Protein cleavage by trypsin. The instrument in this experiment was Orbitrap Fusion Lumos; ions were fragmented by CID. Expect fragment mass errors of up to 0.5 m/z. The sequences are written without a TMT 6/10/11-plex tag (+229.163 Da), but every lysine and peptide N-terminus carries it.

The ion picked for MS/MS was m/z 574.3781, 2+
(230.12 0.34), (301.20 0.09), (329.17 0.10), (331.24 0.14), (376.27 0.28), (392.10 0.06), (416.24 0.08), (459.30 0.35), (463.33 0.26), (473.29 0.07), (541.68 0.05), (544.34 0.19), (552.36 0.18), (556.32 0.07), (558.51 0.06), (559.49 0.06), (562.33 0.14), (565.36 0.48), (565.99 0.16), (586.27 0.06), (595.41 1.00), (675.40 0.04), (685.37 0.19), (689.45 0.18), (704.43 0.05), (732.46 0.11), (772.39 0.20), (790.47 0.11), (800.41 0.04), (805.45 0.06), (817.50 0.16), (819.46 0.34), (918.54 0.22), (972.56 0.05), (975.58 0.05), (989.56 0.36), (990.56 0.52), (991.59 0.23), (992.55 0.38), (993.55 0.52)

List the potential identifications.
* VSGIVSK [99%]

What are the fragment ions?
precursor-H2O^2 (565.36) | y6 (819.46) | y1 (376.27) | y2 (463.33) | b6 (772.39) | y3-H2O (544.34) | b5 (685.37) | y3 (562.33) | y5 (732.46) | b1 (329.17) | a1 (301.20) | b2 (416.24) | b3 (473.29) | b4 (586.27) | y4 (675.40)